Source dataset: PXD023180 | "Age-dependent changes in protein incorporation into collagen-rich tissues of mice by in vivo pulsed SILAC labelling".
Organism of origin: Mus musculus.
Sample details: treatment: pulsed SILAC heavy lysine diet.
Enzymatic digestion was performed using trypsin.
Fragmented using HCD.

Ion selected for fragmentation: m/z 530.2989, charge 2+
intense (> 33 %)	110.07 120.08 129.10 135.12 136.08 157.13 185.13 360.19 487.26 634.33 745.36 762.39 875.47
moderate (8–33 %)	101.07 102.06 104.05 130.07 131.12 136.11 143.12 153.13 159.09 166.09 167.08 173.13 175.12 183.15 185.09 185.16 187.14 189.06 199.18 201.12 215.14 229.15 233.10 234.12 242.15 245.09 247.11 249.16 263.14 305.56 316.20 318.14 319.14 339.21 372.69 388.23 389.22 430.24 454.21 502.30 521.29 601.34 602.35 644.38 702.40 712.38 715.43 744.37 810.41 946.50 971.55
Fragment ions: y1 +K[+6.0201] 153.13, y2 +Y 316.20, y3 +N 430.24, y4 +G 487.26, y5 +F 634.33, y6 +Q 762.39, y7 +I 875.47, y8 +A 946.50, b2 +LA 185.13, y1-H2O 135.12, y1-NH3 136.11, y6-NH3 745.36, a2 157.13, internal IQ 242.15, internal FGN 319.14, internal IQF 389.22, immonium Q 101.07, immonium F 120.08, immonium Y 136.08
Proposed peptide: LAIQFGNYK[+6.0201]
Confidence: 0.99
Next best: none in contention
Formula: C44[13C]6H76N12O13
Precursor mass error: -2.2 ppm
Explained intensity: 52%
Cleavages seen: 8 of 8
Source protein: Biglycan (Bgn, P28653)
Stretches of unproven order: none